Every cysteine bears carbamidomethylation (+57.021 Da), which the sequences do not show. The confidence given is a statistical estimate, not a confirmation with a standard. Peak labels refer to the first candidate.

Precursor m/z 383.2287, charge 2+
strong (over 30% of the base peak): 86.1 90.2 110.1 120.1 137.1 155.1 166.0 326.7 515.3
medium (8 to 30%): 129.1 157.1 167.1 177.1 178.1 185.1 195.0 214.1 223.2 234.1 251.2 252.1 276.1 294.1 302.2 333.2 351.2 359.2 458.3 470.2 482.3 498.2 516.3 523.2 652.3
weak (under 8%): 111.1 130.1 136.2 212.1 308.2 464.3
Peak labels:
ion	m/z
immonium H	110.1
immonium F	120.1
y1-H2O	137.1
y1	155.1
a2	223.2
b2	251.2
y2	302.2
b3	308.2
y6++	326.7
y3	359.2
y4	458.3
b5	464.3
y5-NH3	498.2
y5	515.3
y5 13C	516.3
y6	652.3
Interpretation: IHGVGFK(+8)
Match confidence: almost certain, 99%
Modified residues: a heavy SILAC label on K7
Molecular formula: C30[13C]6H56N8[15N]2O8
Theoretical neutral mass: 764.4425 Da
Intensity explained: 53%
Bond coverage: 6 of 6
Protein match: Large ribosomal subunit protein eL31 (RPL31, P62899)
Organism: Homo sapiens
Residues the ladder does not order: none

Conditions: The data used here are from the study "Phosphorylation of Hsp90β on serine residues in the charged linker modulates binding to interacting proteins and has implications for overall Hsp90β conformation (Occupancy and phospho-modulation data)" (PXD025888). The sample was sourced from Homo sapiens. MS used: Orbitrap Fusion. Expect fragment mass errors of up to 0.5 m/z.